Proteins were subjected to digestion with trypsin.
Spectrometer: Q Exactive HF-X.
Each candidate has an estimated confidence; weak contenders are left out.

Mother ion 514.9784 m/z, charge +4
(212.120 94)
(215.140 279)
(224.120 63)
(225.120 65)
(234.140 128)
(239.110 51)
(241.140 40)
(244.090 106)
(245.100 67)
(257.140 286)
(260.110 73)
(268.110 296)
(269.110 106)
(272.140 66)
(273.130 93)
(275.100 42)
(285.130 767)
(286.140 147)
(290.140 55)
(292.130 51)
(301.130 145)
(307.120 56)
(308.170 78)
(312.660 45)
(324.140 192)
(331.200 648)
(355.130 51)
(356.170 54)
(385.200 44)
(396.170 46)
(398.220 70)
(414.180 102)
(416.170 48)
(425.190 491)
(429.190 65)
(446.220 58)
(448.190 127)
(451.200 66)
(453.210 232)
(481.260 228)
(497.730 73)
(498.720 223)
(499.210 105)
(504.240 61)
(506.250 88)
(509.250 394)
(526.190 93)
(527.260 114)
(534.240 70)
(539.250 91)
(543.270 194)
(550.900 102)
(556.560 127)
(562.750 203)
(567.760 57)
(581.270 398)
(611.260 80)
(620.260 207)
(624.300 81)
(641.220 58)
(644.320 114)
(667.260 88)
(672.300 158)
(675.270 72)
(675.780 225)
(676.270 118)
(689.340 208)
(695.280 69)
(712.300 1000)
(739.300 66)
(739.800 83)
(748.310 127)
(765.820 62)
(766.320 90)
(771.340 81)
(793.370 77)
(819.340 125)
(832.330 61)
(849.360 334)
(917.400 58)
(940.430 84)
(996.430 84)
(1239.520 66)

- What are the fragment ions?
  453.21 is y3+, 581.27 is y4+, 712.30 is y5+, 849.36 is y6+, 425.19 is y6++, 996.43 is y7+, 498.72 is y7++, 534.24 is y8++, 562.75 is y9++, 1239.52 is y10+, 620.26 is y10++, 765.82 is y12++, 527.26 is b4+, 272.14 is y2-H2O+, 695.28 is y5-NH3+, 832.33 is y6-NH3+, 611.26 is y10-H2O++, 675.78 is y11-NH3++, 225.12 is b2-H2O+, 509.25 is b4-H2O+, 215.14 is a2+, 244.09 is int. DGA, 356.17 is int. AFH, 398.22 is int. LFH, 429.19 is int. HYQ, 766.32 is y12++ isotope

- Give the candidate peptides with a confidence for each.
  ELFHYQDGAFHMQYDR
Estimated confidence: confident
Not ruled out: none close

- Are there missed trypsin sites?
  The peptide contains none.

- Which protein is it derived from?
  Protein disulfide-isomerase A5 (Pdia5, Q5I0H9), residues 107 to 122.

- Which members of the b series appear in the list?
  b4.

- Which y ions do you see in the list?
  y3, y4, y5, y6, y7, y8, y9, y10 and y12.